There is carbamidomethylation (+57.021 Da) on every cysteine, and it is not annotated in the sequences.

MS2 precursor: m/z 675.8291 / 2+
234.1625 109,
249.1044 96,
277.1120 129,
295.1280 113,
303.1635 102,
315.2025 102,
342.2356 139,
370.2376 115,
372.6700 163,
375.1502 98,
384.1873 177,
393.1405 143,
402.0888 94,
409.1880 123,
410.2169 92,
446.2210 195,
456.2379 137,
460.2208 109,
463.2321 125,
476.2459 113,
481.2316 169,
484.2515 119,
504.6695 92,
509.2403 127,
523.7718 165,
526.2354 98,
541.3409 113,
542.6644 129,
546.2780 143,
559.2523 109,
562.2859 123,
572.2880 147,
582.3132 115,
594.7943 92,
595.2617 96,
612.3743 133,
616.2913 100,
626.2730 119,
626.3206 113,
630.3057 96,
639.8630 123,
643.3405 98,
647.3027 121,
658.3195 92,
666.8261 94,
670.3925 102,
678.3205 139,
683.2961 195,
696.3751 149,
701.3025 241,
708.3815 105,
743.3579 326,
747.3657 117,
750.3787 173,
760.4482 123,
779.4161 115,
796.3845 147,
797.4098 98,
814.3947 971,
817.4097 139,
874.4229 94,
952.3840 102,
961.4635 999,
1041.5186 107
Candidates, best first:
* APTSADSALFLSNG, 75%
Measured neutral mass: 1349.644 Da
Labelled peaks: [(277.1120, "y(3)+ +SNG"), (701.3025, "b(8)+"), (814.3947, "b(9)+ +L"), (961.4635, "b(10)+ +F"), (683.2961, "b(8)-H2O+"), (796.3845, "b(9)-H2O+"), (666.8261, "parent-H2O++"), (375.1502, "int(TSAD)")]

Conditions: The analysed material came from Caulobacter vibrioides NA1000. Conditions of this sample: strain: NA1000; medium: PYE. Protein digestion was performed with trypsin. For these measurements the instrument was timsTOF Pro.